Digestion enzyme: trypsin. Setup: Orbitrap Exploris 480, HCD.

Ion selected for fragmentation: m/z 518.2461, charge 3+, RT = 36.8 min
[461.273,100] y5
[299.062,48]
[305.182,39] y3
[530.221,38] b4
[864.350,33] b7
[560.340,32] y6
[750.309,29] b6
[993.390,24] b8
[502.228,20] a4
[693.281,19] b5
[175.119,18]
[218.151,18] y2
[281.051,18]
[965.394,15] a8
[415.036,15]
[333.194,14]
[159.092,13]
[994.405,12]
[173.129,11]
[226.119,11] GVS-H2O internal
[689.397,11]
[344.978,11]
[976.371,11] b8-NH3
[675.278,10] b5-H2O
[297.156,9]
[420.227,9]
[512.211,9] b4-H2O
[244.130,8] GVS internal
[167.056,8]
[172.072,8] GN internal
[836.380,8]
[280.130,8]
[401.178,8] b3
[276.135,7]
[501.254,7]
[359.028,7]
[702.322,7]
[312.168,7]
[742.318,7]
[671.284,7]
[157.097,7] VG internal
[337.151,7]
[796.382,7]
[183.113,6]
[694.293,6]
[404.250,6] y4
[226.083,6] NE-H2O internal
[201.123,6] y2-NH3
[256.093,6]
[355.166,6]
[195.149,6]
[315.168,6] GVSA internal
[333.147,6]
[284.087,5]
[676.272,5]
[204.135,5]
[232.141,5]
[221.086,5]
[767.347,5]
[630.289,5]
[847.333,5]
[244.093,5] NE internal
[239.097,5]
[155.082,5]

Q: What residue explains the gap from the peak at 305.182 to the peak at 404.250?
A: The gap is 99.068, which matches valine (V), residue mass 99.068.

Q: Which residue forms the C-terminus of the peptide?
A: Lysine, written K.

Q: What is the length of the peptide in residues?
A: 14 amino acid residues.

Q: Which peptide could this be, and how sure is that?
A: ERDEYGNEVGVSAK
Certainty: near certain, 99%